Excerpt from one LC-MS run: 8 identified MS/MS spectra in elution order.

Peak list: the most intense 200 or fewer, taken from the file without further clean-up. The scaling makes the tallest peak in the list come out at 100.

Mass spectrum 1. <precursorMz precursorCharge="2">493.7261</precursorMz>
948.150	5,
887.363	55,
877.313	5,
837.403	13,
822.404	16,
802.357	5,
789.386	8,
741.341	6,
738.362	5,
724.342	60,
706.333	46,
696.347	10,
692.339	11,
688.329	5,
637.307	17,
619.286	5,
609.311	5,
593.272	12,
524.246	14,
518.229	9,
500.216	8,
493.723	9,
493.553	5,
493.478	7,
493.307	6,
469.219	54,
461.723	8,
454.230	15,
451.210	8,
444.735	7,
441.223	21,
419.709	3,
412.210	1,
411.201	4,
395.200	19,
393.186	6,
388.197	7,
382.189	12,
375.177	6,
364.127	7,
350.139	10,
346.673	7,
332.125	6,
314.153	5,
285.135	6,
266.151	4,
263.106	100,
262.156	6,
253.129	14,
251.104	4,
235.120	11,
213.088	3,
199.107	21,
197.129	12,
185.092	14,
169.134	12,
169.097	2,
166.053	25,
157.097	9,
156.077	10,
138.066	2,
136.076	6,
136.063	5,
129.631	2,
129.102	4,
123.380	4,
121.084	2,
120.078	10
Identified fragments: 166.053 (y1 +M(ox)), 263.106 (y2 +P), 350.139 (y3 +S), 518.229 (y5 +PA), 802.357 (y7 +FH), 185.092 (b2 +SP), 469.219 (b4 +FH), 637.307 (b6 +PA), 724.342 (b7 +S), 411.201 (b8²⁺ +P), 199.107 (y2-CH4SO), 332.125 (y3-H2O), 454.230 (y5-CH4SO), 500.216 (y5-H2O), 738.362 (y7-CH4SO), 314.153 (b3-H2O), 451.210 (b4-H2O), 706.333 (b7-H2O), 157.097 (a2), 441.223 (a4), 609.311 (a6), 696.347 (a7), 461.723 (precursor-CH4SO²⁺), 493.723 (precursor²⁺), 169.097 (internal-PA), 235.120 (internal-HP), 285.135 (internal-FH), 382.189 (internal-PFH), 393.186 (internal-HPAS), 120.078 (F immonium)
Likeliest peptide: SPFHPASPM(ox)
Chance of being right: 99%
Mass error: +5.0 ppm
Source protein: Migration and invasion-inhibitory protein (MIIP, Q5JXC2)
Position in protein: 356-364

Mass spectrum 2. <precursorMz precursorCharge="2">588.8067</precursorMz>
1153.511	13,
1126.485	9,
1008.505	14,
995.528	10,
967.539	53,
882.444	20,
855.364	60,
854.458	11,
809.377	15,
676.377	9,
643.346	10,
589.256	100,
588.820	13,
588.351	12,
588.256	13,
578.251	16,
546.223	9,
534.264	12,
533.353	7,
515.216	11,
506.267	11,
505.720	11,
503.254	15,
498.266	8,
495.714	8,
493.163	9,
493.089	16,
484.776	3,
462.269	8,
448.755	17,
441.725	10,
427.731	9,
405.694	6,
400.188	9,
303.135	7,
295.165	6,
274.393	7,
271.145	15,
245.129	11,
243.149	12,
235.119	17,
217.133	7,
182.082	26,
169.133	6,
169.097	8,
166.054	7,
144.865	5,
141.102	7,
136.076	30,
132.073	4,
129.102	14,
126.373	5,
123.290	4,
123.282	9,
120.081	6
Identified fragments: 182.082 (y1 +Y), 295.165 (y2 +I), 643.346 (y5 +KGY), 1008.505 (y8 +EHV), 169.097 (b2 +AP), 534.264 (b5 +EHV), 882.444 (b8 +KGY), 441.725 (b8²⁺), 995.528 (b9 +I), 498.266 (b9²⁺), 141.102 (a2), 506.267 (a5), 967.539 (a9), 462.269 (internal-KGYI), 136.076 (Y immonium)
Likeliest peptide: APEHVKGYIY
Chance of being right: 90%
Mass error: +1.1 ppm
Source protein: Transcription elongation factor SPT5 (SUPT5H, O00267)
Position in protein: 217-226

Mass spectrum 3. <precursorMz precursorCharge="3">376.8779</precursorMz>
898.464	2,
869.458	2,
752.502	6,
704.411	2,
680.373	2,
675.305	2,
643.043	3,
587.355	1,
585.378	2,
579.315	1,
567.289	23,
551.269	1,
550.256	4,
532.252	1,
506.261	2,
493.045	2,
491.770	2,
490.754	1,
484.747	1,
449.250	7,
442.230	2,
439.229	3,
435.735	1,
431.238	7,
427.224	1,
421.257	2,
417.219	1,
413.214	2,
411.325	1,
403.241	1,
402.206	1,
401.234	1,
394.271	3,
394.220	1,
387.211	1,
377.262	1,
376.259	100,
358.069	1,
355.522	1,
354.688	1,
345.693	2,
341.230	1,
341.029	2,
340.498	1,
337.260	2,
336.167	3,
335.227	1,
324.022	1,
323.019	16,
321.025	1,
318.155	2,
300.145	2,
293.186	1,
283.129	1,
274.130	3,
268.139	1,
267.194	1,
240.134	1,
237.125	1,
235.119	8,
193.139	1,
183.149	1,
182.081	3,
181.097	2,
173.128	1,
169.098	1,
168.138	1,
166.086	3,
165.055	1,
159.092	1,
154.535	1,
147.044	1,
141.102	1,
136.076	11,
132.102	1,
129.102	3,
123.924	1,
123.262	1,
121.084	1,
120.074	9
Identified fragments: 182.081 (y1 +Y), 283.129 (y2 +T), 439.229 (y3 +R), 567.289 (y4 +Q), 680.373 (y5 +I), 235.119 (b2 +HP), 336.167 (b3 +T), 449.250 (b4 +L), 550.256 (y4-NH3), 318.155 (b3-H2O), 431.238 (b4-H2O), 421.257 (a4), 136.076 (Y immonium)
Likeliest peptide: HPTLIQRTY
Chance of being right: 99%
Mass error: +2.8 ppm
Source protein: RNA-binding protein 38 (RBM38, Q9H0Z9)
Position in protein: 130-138

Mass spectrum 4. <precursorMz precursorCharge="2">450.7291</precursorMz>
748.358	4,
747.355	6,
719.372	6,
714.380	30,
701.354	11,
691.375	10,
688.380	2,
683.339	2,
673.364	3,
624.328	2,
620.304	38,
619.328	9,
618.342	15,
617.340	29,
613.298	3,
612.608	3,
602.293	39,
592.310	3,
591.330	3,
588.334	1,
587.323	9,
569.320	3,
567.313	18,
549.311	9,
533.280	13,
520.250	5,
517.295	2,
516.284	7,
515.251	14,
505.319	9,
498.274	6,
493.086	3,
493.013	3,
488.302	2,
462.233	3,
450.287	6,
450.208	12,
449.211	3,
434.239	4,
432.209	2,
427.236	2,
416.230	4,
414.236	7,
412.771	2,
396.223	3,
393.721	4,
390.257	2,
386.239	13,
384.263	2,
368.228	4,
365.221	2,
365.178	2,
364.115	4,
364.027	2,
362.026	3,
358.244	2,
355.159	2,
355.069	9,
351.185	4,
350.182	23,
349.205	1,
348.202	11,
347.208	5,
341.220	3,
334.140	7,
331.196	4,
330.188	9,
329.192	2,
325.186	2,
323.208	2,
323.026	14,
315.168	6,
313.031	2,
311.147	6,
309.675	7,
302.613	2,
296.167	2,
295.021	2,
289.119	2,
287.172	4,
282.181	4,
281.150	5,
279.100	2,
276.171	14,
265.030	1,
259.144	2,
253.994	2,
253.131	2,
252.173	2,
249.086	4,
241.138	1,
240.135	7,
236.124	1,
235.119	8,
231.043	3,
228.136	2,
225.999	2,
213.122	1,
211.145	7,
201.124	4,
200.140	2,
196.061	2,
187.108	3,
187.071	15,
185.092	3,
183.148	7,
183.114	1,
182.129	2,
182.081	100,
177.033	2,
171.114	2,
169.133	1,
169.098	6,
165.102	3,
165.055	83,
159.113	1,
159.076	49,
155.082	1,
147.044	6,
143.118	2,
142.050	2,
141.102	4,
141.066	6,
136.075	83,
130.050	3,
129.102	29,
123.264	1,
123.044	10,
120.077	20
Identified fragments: 182.081 (y1 +Y), 281.150 (y2 +V), 567.313 (y5 +KAS), 714.380 (y6 +F), 187.071 (b2 +DA), 334.140 (b3 +F), 462.233 (b4 +K), 620.304 (b6 +AS), 719.372 (b7 +V), 602.293 (b6-H2O), 701.354 (b7-H2O), 159.076 (a2), 434.239 (a4), 592.310 (a6), 691.375 (a7), 159.113 (internal-SV-CO), 169.098 (internal-SV-H2O), 187.108 (internal-SV), 200.140 (internal-KA), 276.171 (internal-FK), 287.172 (internal-KAS), 347.208 (internal-AFK), 386.239 (internal-KASV), 136.075 (Y immonium)
Likeliest peptide: DAFKASVY
Chance of being right: 99%
Mass error: +5.3 ppm
Source protein: Structural maintenance of chromosomes protein 6 (SMC6, Q96SB8)
Position in protein: 129-136

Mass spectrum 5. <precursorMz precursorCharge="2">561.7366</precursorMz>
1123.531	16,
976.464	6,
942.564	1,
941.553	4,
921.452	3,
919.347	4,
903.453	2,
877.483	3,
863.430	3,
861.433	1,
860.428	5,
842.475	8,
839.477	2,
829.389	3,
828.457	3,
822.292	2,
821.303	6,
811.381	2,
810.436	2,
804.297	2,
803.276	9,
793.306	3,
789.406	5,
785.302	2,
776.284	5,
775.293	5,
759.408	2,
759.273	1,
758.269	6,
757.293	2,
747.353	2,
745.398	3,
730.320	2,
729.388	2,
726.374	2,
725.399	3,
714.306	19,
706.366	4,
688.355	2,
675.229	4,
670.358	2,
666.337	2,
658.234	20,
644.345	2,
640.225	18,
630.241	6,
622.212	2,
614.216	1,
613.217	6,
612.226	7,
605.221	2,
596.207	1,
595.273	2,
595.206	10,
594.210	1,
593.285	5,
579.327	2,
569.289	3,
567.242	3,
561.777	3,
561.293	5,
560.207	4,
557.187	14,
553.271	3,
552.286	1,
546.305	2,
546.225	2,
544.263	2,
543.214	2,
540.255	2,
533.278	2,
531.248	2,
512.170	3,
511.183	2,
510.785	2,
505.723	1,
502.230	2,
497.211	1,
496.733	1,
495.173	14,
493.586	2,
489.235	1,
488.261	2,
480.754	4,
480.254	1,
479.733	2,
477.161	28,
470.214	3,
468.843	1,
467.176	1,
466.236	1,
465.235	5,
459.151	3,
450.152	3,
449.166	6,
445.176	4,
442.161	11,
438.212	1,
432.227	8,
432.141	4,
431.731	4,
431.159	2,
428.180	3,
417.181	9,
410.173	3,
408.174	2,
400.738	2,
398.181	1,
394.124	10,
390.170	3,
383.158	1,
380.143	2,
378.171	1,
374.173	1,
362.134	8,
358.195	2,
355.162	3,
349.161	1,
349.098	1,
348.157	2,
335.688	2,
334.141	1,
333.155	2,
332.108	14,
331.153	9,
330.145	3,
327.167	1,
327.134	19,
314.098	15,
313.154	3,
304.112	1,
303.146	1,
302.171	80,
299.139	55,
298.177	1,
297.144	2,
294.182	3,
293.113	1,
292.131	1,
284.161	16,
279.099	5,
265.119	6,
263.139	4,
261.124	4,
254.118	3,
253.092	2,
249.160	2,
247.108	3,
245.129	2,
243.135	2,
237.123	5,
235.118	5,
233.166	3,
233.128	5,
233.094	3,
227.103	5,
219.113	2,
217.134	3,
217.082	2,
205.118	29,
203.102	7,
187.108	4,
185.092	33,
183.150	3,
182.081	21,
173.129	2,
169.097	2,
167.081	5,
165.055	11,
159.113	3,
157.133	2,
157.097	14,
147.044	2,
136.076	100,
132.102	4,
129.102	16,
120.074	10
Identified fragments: 205.118 (y2 +SV), 302.171 (y3 +P), 465.235 (y4 +Y), 327.134 (b2 +YY), 442.161 (b3 +D), 557.187 (b4 +D), 658.234 (b5 +T), 821.303 (b6 +Y), 187.108 (y2-H2O), 284.161 (y3-H2O), 640.225 (b5-H2O), 299.139 (a2), 630.241 (a5), 793.306 (a6), 157.097 (internal-PS-CO), 167.081 (internal-PS-H2O), 185.092 (internal-PS), 217.082 (internal-DT), 233.128 (internal-YP-CO), 237.123 (internal-TY-CO), 247.108 (internal-TY-H2O), 261.124 (internal-YP), 265.119 (internal-TY), 279.099 (internal-YD), 314.098 (internal-DDT-H2O), 330.145 (internal-YPS-H2O), 332.108 (internal-DDT), 348.157 (internal-YPS), 362.134 (internal-DTY-H2O), 380.143 (internal-DTY), 394.124 (internal-YDD), 495.173 (internal-YDDT), 136.076 (Y immonium), 349.161 (internal-YPS iso1), 466.236 (y4 iso1)
Likeliest peptide: YYDDTYPSV
Chance of being right: 99%
Mass error: +3.0 ppm
Source protein: Coatomer subunit zeta-1 (COPZ1, P61923)
Position in protein: 30-38

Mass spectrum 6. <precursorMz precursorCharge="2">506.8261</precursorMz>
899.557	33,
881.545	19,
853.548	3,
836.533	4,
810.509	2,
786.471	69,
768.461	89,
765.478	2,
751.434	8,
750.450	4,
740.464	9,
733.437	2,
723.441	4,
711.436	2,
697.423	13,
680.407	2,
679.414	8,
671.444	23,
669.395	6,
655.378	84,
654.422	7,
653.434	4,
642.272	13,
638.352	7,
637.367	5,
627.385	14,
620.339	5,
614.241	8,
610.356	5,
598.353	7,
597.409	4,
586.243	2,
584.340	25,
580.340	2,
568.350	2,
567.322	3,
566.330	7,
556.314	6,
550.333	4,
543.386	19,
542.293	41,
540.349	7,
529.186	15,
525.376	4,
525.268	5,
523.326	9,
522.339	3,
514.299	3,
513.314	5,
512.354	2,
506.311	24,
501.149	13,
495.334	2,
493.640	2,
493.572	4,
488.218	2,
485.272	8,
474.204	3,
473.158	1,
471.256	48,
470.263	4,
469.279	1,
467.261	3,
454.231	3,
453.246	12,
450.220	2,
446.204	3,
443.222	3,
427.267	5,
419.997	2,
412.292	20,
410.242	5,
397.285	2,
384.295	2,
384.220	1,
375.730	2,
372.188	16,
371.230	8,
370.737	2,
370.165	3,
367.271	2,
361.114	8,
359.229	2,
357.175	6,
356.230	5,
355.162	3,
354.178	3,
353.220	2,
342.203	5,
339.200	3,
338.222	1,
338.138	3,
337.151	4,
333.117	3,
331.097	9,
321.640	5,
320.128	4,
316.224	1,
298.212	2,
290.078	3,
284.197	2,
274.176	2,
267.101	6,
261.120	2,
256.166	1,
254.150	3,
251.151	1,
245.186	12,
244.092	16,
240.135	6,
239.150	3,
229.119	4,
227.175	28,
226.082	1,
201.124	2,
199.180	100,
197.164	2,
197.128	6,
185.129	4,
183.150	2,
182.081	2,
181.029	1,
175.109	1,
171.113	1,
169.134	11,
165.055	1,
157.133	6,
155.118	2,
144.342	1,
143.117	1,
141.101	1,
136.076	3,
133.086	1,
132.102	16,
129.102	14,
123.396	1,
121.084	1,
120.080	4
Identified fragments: 132.102 (y1 +L), 245.186 (y2 +L), 316.224 (y3 +A), 543.386 (y5 +KV), 671.444 (y6 +Q), 786.471 (y7 +D), 899.557 (y8 +L), 227.175 (b2 +IL), 342.203 (b3 +D), 470.263 (b4 +Q), 598.353 (b5 +K), 697.423 (b6 +V), 768.461 (b7 +A), 881.545 (b8 +L), 298.212 (y3-H2O), 654.422 (y6-NH3), 580.340 (b5-H2O), 679.414 (b6-H2O), 750.450 (b7-H2O), 751.434 (b7-NH3), 375.730 (b7-H2O²⁺), 199.180 (a2), 740.464 (a7), 853.548 (a8), 143.117 (internal-VA-CO), 157.133 (internal-AL-CO), 171.113 (internal-VA), 185.129 (internal-AL), 201.124 (internal-LD-CO), 229.119 (internal-LD), 244.092 (internal-DQ), 284.197 (internal-VAL), 356.230 (internal-QKV), 357.175 (internal-LDQ), 372.188 (internal-DQK), 412.292 (internal-KVAL), 427.267 (internal-QKVA), 471.256 (internal-DQKV), 485.272 (internal-LDQK)
Likeliest peptide: ILDQKVALL
Chance of being right: 99%
Mass error: +4.8 ppm
Source protein: Sodium-independent sulfate anion transporter (SLC26A11, Q86WA9)
Position in protein: 596-604

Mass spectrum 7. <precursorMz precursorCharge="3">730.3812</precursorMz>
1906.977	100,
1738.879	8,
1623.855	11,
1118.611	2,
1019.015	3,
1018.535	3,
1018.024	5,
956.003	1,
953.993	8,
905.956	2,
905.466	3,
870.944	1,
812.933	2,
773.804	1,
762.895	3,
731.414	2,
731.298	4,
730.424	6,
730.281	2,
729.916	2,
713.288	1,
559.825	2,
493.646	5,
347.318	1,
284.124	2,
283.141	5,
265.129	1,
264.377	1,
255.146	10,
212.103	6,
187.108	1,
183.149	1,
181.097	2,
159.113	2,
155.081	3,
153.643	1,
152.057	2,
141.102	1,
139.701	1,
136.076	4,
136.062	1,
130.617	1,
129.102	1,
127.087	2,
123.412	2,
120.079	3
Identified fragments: 559.825 (y9²⁺), 762.895 (y12²⁺ +QYD), 1623.855 (y13 +V), 1738.879 (y14 +D), 905.466 (y15²⁺ +A), 1906.977 (y16 +P), 953.993 (y16²⁺), 1018.024 (y18²⁺ +GA), 155.081 (b2 +GP), 212.103 (b3 +G), 283.141 (b4 +A), 265.129 (b4-H2O), 127.087 (a2), 255.146 (a4), 284.124 (internal-PAD), 136.076 (Y immonium)
Likeliest peptide: GPGAPADVQYDLYLNVANRR
Chance of being right: 90%
Mass error: +8.8 ppm
Source protein: Interleukin-3 receptor subunit alpha (IL3RA, P26951)
Position in protein: 127-146

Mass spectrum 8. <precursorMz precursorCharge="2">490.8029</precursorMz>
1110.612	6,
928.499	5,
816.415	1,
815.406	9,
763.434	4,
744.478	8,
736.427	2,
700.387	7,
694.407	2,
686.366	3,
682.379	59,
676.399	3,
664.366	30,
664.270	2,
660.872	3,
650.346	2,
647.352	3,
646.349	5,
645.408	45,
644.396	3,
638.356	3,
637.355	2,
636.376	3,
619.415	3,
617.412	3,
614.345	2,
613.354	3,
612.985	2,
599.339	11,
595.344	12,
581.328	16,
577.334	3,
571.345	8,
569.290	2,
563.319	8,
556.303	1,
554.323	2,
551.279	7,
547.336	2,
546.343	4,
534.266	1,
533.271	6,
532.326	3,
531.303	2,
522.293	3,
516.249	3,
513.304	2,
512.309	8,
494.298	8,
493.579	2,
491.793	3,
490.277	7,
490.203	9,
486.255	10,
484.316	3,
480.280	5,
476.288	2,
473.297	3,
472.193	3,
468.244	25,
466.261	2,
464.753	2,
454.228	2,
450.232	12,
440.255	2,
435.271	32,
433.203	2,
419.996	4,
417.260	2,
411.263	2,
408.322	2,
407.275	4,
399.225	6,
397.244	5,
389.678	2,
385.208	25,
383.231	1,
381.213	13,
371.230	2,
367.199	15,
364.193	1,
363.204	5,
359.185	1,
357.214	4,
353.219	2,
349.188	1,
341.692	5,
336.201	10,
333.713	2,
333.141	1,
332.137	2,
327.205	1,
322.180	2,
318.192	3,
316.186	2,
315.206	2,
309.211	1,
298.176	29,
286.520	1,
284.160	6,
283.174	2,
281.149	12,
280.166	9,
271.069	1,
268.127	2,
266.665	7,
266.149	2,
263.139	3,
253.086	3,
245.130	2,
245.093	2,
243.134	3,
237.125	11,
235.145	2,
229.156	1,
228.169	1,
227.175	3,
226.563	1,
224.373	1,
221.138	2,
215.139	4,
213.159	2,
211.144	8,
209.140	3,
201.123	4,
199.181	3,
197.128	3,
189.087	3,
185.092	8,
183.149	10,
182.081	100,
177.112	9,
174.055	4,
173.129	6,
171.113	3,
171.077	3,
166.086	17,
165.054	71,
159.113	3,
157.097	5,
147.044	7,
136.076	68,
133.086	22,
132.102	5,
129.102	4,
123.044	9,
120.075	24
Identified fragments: 166.086 (y1 +F), 237.125 (y2 +A), 336.201 (b3 +HVV), 435.271 (b4 +V), 532.326 (b5 +P), 266.665 (b5²⁺), 645.408 (b6 +I), 744.478 (b7 +V), 318.192 (b3-H2O), 417.260 (b4-H2O), 209.140 (a2), 407.275 (a4), 617.412 (a6)
Likeliest peptide: HVVVPIVAF
Chance of being right: 90%
Mass error: +5.9 ppm
Source protein: MORC family CW-type zinc finger protein 3 (MORC3, Q14149)
Position in protein: 142-150
Looks chimeric with: SPLSTLTVY, 2+, precursor 490.77. Ions: 182.081 (y1), 185.092 (b2), 281.149 (y2), 298.176 (b3), 385.208 (b4), 486.255 (b5), 599.339 (b6), 700.387 (b7)

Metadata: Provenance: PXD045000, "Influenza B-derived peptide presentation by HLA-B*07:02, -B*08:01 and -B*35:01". Sample from Homo sapiens. The study identifies influenza B virus peptides presented by HLA-B*07:02, -B*08:01 and -B*35:01, using C1R B-lymphoblastoid cells transfected with each allele, infected with influenza B or left uninfected, and profiling HLA class I immunopeptidomes. This deposit holds the uninfected C1R.B*07:02 and C1R.B*35:01 samples, each split into 9 peptide fraction pools. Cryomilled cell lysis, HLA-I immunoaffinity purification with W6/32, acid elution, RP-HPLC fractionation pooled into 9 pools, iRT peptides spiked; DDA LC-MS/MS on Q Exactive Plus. Sample conditions: strain: C1R.B*35:01; material: B-lymphoblastoid cells; genotype: transfected with HLA-B*35:01; treatment: uninfected; extract: HLA class I peptides immunopurified with W6/32 antibody; fraction: pool 4. Enzyme field: none; sample not digested.